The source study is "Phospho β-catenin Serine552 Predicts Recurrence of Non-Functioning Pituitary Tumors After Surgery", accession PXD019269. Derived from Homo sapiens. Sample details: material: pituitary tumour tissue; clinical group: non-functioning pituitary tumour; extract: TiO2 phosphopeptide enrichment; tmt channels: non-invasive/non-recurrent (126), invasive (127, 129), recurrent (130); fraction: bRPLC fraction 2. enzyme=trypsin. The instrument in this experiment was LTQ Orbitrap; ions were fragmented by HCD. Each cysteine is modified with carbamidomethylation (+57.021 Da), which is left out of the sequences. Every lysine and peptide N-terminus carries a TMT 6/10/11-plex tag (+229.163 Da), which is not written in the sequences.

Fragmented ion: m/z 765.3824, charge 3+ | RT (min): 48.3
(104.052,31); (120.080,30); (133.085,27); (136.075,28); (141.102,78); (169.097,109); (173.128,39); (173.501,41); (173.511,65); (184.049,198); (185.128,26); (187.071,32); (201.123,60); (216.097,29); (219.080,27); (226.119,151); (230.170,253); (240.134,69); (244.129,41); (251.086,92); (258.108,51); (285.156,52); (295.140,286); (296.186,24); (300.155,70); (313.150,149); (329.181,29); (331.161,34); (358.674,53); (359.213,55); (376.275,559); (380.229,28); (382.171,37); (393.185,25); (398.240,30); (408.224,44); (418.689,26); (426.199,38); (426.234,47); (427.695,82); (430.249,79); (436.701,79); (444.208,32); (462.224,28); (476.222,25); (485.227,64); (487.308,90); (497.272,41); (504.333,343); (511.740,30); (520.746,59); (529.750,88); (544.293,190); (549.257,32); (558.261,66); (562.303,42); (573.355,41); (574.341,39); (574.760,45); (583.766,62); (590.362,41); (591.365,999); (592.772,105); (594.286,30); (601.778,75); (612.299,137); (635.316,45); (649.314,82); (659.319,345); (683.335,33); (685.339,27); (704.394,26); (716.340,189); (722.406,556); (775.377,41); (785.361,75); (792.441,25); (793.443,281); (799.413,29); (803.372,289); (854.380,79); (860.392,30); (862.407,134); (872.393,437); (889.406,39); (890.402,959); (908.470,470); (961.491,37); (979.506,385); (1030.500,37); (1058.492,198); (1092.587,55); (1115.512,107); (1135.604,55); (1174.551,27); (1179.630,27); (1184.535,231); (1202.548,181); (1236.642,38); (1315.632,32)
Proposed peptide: EANN[Deamidated]GSSPAGSLADAMSQK
Estimated probability: 99%
Mods: deamidation on N4
Elemental formula: C88[13C]8H158N24[15N]2O36S
Monoisotopic mass: 2293.1262 Da
Backbone bonds with an ion: 17 of 18
Source protein: Signal transducer and activator of transcription 5B (STAT5B, P51692)
Residues: 122-140
Precursor neutral mass: 2293.125 Da
Order not shown by the fragments: P8-A9
Interpreted peaks: 104.052 (immonium M); 141.102 (int. PA-28); 169.097 (int. PA); 173.128 (int. SL-28); 185.128 (int. LA); 187.071 (int. AD); 201.123 (int. SL); 216.097 (int. SQ); 219.080 (int. MS); 226.119 (int. PAG); 230.170 (intact tag); 258.108 (int. ADA); 296.186 (y3^2+); 300.155 (int. LAD); 313.150 (int. SPAG); 329.181 (int. AGSL); 359.213 (b1); 376.275 (y1); 426.234 (int. PAGSL); 430.249 (b2); 487.308 (y2-17); 497.272 (int. PAGSLA); 504.333 (y2); 544.293 (b3); 573.355 (y3-18); 574.341 (y3-17); 591.365 (y3); 659.319 (b4); 704.394 (y4-18); 716.340 (b5); 722.406 (y4); 775.377 (a6); 785.361 (b6-18); 793.443 (y5); 803.372 (b6); 862.407 (a7); 872.393 (b7-18); 890.402 (b7); 908.470 (y6); 961.491 (y7-18); 979.506 (y7); 1030.500 (a9); 1058.492 (b9); 1092.587 (y8); 1115.512 (b10); 1174.551 (a11); 1179.630 (y9); 1184.535 (b11-18); 1202.548 (b11); 1236.642 (y10); 1315.632 (b12)